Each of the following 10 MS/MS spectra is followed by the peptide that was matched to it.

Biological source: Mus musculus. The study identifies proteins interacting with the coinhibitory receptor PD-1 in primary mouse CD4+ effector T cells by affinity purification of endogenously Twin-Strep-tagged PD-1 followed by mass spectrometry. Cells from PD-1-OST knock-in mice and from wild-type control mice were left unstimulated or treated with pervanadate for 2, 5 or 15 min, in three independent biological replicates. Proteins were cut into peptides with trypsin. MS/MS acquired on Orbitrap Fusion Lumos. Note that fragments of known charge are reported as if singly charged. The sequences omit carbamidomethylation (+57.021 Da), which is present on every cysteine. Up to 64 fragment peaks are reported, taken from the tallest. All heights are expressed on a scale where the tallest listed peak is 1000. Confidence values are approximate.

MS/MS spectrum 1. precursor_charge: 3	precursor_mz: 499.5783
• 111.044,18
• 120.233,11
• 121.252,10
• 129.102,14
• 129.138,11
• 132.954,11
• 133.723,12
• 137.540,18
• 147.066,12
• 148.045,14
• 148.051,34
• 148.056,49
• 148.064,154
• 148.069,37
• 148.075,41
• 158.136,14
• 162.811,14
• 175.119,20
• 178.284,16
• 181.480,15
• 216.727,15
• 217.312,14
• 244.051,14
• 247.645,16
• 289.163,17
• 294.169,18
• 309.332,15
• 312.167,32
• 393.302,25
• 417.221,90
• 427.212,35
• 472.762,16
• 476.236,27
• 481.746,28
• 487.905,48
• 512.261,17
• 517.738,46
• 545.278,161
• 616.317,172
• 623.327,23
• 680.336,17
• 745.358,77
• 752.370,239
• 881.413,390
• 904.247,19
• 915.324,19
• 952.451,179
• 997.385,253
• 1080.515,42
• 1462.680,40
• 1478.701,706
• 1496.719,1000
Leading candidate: HRVTEEEAQQNR (prob. 99%)
Fragment assignments:
1496.72 → precursor+
881.41 → b7+
752.37 → b6+
952.45 → b8+
616.32 → y5+
545.28 → y4+
417.22 → y3+
745.36 → y6+
1080.52 → b9+
312.17 → b5++
623.33 → b5+
175.12 → y1+
294.17 → b2+
289.16 → y2+
680.34 → y11++
247.65 → b4++

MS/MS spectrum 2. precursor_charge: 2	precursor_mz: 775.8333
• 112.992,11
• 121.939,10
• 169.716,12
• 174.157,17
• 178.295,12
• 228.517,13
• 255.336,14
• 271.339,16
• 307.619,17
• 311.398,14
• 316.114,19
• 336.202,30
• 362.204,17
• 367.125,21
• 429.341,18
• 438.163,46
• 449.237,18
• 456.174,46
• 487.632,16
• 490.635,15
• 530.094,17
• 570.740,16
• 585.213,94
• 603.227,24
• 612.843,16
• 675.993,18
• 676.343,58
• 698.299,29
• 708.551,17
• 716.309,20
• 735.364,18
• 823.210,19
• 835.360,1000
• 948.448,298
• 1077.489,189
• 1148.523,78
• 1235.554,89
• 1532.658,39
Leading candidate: EGESAELPCESSQK (prob. 99%)
Fragment assignments:
835.36 → y7+
948.45 → y8+
1077.49 → y9+
585.21 → b6-H2O+
1235.55 → y11+
1148.52 → y10+
456.17 → b5-H2O+
698.30 → b7-H2O+
603.23 → b6+
716.31 → b7+
316.11 → b3+
449.24 → y4+
362.20 → y3+

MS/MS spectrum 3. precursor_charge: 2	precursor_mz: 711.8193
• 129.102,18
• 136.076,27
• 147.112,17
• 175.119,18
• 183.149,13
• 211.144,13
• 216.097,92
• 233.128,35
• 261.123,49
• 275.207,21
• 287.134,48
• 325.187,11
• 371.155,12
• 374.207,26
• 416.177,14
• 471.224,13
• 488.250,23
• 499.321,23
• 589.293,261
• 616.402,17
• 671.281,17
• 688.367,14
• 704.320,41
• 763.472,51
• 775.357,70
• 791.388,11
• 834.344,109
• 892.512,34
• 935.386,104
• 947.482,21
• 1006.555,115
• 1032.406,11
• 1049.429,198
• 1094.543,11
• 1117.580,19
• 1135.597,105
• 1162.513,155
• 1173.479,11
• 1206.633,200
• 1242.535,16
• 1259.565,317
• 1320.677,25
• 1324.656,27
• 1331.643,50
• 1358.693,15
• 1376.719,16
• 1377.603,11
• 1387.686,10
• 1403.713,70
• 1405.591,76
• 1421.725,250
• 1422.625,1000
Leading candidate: YPLNCADPTSER (prob. 99%)
Fragment assignments:
1422.63 → precursor+
1259.57 → y11+
589.29 → y5+
1049.43 → y9+
1162.51 → y10+
834.34 → b7+
935.39 → y8+
775.36 → y7+
261.12 → b2+
287.13 → y2-NH3+
704.32 → y6+
233.13 → a2+
136.08 → imm. Y
374.21 → b3+
488.25 → b4+
175.12 → y1+
671.28 → internal PLNCAD
1242.54 → y11-NH3+
471.22 → b4-NH3+
325.19 → internal PLN
1032.41 → y9-NH3+

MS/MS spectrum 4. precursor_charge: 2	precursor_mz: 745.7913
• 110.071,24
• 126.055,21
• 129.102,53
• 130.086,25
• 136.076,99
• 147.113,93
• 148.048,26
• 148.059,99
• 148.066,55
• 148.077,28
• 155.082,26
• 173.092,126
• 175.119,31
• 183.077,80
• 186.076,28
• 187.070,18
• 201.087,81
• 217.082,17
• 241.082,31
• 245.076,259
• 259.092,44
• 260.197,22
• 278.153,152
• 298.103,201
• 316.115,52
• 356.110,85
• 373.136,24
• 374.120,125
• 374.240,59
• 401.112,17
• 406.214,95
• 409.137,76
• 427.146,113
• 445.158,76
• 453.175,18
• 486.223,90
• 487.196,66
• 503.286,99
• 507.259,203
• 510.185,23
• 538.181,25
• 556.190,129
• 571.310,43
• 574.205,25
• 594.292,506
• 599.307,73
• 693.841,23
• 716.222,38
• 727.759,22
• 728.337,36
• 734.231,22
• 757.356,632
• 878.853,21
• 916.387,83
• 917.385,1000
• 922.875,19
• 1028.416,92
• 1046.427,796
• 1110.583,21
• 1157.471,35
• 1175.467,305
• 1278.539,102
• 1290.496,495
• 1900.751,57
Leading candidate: EADEECYSTQMK (prob. 99%)
Fragment assignments:
917.39 → y7+
1046.43 → y8+
757.36 → y6+
594.29 → y5+
1290.50 → y10+
1175.47 → y9+
245.08 → internal DE
507.26 → y4+
298.10 → b3-H2O+
278.15 → y2+
556.19 → b5-H2O+
173.09 → a2+
374.12 → internal DEE
427.15 → b4-H2O+
136.08 → imm. Y
406.21 → y3+
147.11 → y1+
1028.42 → y8-H2O+
356.11 → internal DEE-H2O
201.09 → b2+
183.08 → b2-H2O+
445.16 → b4+
129.10 → y1-H2O+
316.12 → b3+
259.09 → internal EE
716.22 → b6-H2O+
1157.47 → y9-H2O+
241.08 → internal EE-H2O
130.09 → y1-NH3+
574.21 → b5+
734.23 → b6+
187.07 → internal AD
217.08 → internal DE-CO

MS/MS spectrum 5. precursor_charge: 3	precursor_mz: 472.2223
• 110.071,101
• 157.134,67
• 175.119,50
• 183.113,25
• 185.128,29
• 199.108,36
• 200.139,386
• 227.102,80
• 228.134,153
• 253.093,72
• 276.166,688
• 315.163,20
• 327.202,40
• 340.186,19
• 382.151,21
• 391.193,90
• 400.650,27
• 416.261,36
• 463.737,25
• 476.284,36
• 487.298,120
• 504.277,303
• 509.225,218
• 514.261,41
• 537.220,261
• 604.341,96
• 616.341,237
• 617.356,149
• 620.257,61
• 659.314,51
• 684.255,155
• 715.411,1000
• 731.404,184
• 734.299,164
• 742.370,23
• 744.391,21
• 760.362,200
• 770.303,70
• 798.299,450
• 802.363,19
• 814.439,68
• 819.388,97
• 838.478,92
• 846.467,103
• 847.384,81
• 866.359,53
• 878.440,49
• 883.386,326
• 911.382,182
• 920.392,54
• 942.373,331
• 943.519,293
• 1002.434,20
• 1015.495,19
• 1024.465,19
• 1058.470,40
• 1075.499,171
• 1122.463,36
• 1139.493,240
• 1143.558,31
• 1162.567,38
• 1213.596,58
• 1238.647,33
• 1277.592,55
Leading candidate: HDFHM[Oxidation]NILDTR (prob. 99%)
Fragment assignments:
276.17 → y2+
798.30 → b6+
883.39 → a7+
504.28 → y4+
537.22 → b4+
1139.49 → b9+
509.23 → a4+
731.40 → y6+
911.38 → b7+
1075.50 → b9-CH4SO+
734.30 → b6-CH4SO+
684.26 → b5+
617.36 → y5+
110.07 → imm. H
391.19 → y3+
847.38 → b7-CH4SO+
253.09 → b2+
770.30 → a6+
814.44 → y7-CH4SO+
620.26 → b5-CH4SO+
1213.60 → y10-CH4SO+
1277.59 → y10+
175.12 → y1+
878.44 → y7+
1162.57 → y9+
1122.46 → b9-NH3+
382.15 → b3-H2O+
1015.50 → y8+
1024.47 → b8+

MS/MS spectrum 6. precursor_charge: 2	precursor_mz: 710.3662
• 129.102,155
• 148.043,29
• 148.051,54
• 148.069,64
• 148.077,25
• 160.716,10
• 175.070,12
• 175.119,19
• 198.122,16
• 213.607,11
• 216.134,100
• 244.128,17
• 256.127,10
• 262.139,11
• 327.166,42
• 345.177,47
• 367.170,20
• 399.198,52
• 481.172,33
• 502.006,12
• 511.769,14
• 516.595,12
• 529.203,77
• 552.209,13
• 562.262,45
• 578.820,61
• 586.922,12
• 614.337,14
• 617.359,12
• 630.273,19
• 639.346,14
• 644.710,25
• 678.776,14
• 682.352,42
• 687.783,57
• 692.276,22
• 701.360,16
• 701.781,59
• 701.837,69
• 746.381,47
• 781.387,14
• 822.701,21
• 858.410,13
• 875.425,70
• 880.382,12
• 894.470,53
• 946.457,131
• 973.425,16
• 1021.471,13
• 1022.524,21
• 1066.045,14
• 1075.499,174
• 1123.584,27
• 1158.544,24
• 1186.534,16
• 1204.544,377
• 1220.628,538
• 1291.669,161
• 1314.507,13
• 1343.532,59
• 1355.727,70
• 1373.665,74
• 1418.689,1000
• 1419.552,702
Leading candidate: GAAPTGAIETTM[Oxidation]KR (prob. 99%)
Fragment assignments:
1220.63 → y11+
1291.67 → y12+
894.47 → y7+
1123.58 → y10+
1022.52 → y9+
175.12 → y1+
701.36 → precursor-H2O++
639.35 → b8+
511.77 → y9++
781.39 → y6+

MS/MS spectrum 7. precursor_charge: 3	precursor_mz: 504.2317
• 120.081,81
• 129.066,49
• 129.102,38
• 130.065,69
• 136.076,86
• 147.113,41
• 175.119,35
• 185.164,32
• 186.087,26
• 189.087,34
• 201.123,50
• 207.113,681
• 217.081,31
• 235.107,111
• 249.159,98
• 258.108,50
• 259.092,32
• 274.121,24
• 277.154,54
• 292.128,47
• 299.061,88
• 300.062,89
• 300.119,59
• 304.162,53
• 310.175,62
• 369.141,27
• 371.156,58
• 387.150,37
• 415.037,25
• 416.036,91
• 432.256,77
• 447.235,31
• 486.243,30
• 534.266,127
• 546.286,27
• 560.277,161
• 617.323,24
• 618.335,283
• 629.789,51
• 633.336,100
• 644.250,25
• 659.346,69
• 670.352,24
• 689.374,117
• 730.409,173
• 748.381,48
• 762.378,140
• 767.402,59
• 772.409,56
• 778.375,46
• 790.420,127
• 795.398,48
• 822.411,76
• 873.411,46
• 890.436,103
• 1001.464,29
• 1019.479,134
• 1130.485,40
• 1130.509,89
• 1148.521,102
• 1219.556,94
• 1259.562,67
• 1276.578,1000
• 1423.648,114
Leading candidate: SFGAEEQEVSHYK (prob. 99%)
Fragment assignments:
1276.58 → y11+
207.11 → a2+
762.38 → y6+
1019.48 → y8+
534.27 → y4+
1423.65 → y12+
235.11 → b2+
890.44 → y7+
1148.52 → y9+
633.34 → y5+
1219.56 → y10+
1130.51 → y9-H2O+
136.08 → imm. Y
120.08 → imm. F
1259.56 → y11-NH3+
310.18 → y2+
629.79 → y11-H2O++
258.11 → internal EQ
129.07 → internal GA
292.13 → b3+
873.41 → y7-NH3+
147.11 → y1+
129.10 → y1-H2O+
387.15 → internal EEQ
259.09 → internal EE
447.24 → y3+
1001.46 → y8-H2O+
369.14 → internal EEQ-H2O
274.12 → b3-H2O+

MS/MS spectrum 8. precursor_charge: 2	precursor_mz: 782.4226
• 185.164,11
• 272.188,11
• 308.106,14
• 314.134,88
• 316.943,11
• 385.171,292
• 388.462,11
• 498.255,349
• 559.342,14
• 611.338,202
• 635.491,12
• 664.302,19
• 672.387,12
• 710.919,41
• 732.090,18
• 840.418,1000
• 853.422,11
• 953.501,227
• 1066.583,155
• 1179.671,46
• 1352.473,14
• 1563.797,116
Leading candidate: [Acetyl]-AEAALLLPPEAAAER (prob. 90%)
Fragment assignments:
840.42 → y8+
498.26 → b5+
385.17 → b4+
953.50 → y9+
611.34 → b6+
1066.58 → y10+
314.13 → b3+
1179.67 → y11+

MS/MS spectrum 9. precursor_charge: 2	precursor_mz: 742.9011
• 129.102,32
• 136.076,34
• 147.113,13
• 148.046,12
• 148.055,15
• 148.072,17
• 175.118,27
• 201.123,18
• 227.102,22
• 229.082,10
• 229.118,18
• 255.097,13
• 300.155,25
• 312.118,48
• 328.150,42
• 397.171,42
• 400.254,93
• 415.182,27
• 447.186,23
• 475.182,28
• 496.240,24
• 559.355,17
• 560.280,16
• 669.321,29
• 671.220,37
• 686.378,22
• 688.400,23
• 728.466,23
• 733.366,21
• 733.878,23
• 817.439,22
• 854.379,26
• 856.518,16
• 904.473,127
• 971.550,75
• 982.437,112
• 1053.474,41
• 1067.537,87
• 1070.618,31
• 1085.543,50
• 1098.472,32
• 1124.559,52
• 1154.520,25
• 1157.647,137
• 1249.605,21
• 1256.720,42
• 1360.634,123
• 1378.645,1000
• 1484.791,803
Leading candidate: [Acetyl]-ADVSVDQSKLPGVK (prob. 99%)
Fragment assignments:
1484.79 → precursor+
1157.65 → y11+
400.25 → y4+
1067.54 → b10-H2O+
971.55 → y9+
1085.54 → b10+
328.15 → b3+
397.17 → b4-H2O+
1256.72 → y12+
129.10 → y1-H2O+
1070.62 → y10+
415.18 → b4+
300.16 → a3+
496.24 → b5-H2O+
728.47 → y7+
686.38 → y13++
856.52 → y8+
147.11 → y1+
229.08 → b2+

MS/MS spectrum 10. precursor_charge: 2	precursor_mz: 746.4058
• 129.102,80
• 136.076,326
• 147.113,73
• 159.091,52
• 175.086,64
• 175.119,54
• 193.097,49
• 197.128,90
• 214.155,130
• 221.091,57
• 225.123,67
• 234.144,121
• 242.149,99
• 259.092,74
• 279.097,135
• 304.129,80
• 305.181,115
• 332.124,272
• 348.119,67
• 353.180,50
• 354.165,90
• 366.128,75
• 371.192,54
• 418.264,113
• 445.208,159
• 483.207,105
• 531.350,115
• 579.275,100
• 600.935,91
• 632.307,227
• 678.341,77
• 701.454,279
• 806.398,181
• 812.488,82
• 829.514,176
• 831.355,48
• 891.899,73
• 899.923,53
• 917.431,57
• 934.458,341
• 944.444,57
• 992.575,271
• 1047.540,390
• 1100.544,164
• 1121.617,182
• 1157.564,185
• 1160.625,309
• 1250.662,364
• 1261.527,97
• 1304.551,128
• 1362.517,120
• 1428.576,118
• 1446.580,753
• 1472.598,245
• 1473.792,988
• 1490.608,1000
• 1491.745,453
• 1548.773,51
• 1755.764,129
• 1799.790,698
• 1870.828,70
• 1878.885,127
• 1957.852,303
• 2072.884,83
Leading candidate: QLEEYQGILLASK (prob. 99%)
Fragment assignments:
1250.66 → y11+
136.08 → imm. Y
701.45 → y7+
992.58 → y9+
1121.62 → y10+
829.51 → y8+
214.16 → a2+
234.14 → y2+
531.35 → y5+
305.18 → y3+
418.26 → y4+
483.21 → b4-NH3+
242.15 → b2+
354.17 → b3-NH3+
812.49 → y8-NH3+
129.10 → y1-H2O+
147.11 → y1+
225.12 → b2-NH3+
371.19 → b3+
353.18 → b3-H2O+
831.36 → b7-NH3+